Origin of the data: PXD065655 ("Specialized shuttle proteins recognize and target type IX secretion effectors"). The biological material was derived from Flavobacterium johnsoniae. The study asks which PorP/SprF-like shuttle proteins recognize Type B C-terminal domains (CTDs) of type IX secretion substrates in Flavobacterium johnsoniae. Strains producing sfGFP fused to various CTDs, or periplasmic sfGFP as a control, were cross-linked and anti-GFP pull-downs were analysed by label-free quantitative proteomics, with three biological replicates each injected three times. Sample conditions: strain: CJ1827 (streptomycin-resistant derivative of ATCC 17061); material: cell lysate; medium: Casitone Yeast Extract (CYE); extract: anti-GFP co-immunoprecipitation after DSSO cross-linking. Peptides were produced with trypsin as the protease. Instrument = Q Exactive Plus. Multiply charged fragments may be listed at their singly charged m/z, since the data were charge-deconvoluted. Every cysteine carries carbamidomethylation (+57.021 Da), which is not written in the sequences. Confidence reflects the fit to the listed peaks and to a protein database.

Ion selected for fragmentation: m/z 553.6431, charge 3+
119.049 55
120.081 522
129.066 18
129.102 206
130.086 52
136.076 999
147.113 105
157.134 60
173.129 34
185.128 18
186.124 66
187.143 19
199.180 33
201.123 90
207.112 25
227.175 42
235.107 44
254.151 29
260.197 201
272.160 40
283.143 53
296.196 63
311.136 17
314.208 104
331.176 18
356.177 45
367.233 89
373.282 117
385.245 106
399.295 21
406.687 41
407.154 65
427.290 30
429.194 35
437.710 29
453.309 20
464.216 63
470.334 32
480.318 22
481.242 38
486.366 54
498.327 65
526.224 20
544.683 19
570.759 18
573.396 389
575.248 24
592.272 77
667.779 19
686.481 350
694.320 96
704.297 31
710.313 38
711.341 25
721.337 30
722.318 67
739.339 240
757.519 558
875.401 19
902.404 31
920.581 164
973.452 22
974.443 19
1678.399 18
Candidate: GKYDQFYALSLILK (99%)
Modifications: none | Calculated mass: 1657.9079 Da | Mass error: -0.3 ppm | Share of listed intensity explained: 86%
Explained peaks: immonium Y at 136.08; y7 at 757.52; immonium F at 120.08; y5 at 573.40; y6 at 686.48; b6 at 739.34; y1-H2O at 129.10; y2 at 260.20; y8 at 920.58; y3 at 373.28; ALSL internal at 385.25; y1 at 147.11; LSL internal at 314.21; LS internal at 201.12; b5 at 592.27; b6-NH3 at 722.32; b2 at 186.12; YDQ internal at 407.15; LSL-H2O internal at 296.20; b4 at 464.22; AL-CO internal at 157.13; y4 at 486.37; FY-CO internal at 283.14; y1-NH3 at 130.09; YA internal at 235.11; LI internal at 227.18; ALS internal at 272.16; LS-CO internal at 173.13; LI-CO internal at 199.18; b7 at 902.40; LSLI internal at 427.29; b6-H2O at 721.34; ALS-H2O internal at 254.15; a6 at 711.34; YA-CO internal at 207.11; b5-NH3 at 575.25; y3^2 at 187.14; AL internal at 185.13; b3-H2O at 331.18; FY internal at 311.14